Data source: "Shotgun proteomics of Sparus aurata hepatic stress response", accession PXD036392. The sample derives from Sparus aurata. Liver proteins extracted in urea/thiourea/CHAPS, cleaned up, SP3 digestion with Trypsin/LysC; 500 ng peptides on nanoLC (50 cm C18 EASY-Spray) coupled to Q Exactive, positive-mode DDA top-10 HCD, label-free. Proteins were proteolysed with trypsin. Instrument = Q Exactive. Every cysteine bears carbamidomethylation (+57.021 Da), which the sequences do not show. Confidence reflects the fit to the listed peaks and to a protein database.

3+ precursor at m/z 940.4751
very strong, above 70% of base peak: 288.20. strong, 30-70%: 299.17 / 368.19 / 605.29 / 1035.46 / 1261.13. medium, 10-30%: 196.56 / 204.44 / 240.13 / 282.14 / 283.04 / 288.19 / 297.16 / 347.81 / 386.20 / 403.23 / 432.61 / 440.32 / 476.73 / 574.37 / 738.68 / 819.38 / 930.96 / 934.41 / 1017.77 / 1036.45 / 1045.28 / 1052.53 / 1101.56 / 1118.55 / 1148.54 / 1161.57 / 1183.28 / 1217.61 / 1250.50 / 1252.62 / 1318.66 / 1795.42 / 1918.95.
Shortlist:
1. NALSLSMLESLRENILTDVDSDDLR	90%
Molecular formula: C117H199N33O45S; Monoisotopic mass: 2818.4019 Da; Explained intensity: 59%; From protein: Enoyl-CoA hydratase domain-containing protein 3, mitochondrial (ECHDC3, A0A671XYS3); Residues: 57-81; Precursor neutral mass: 2818.403 Da; Residues the ladder does not order: N1-L3, L5-E9, S10-I15, V19-D20, S21-D22, L24-R25
Fragment assignments:
288.20,y2
605.29,y5
299.17,b3
1035.46,y9
368.19,b4-18
1261.13,y22(2+)
819.38,y7
1148.54,y10
934.41,y8
1252.62,y22-17(2+)
1217.61,y21(2+)
930.96,y16(2+)
403.23,y3
386.20,b4
282.14,b3-17